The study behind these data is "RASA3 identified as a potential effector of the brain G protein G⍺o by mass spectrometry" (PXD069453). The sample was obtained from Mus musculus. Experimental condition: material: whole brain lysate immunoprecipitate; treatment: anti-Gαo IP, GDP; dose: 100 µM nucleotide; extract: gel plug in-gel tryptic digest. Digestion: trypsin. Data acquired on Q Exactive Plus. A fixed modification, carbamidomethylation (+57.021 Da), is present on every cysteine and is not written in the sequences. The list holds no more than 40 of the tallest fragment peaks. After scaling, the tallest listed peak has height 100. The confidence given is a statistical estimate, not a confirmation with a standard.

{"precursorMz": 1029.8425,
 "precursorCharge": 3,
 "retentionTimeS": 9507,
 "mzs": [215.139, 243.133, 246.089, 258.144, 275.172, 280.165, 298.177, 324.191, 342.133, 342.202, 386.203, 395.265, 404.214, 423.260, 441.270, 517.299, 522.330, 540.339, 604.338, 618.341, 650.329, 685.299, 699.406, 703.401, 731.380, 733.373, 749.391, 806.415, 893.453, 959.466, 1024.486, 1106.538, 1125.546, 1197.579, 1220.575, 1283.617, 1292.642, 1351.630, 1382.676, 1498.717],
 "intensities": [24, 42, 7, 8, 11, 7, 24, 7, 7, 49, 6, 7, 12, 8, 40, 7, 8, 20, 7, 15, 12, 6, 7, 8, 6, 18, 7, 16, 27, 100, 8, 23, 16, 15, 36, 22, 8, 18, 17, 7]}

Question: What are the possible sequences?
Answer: {"ELVVVYGTTENSPVTFMNFPEDTLEQK": "very likely, 90%"}

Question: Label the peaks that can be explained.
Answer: 215.14 is a(2); 243.13 is b(2); 246.09 is internal MN; 258.14 is y(2)-NH3; 275.17 is y(2); 280.17 is internal PVT-H2O; 298.18 is internal PVT; 324.19 is b(3)-H2O; 342.20 is b(3); 386.20 is y(3)-H2O; 404.21 is y(3); 423.26 is b(4)-H2O; 441.27 is b(4); 517.30 is y(4); 522.33 is b(5)-H2O; 540.34 is b(5); 618.34 is y(5); 685.30 is internal PEDTLE; 703.40 is b(6); 733.37 is y(6); 959.47 is y(8); 1106.54 is y(9); 1220.58 is y(10); 1292.64 is b(12); 1351.63 is y(11)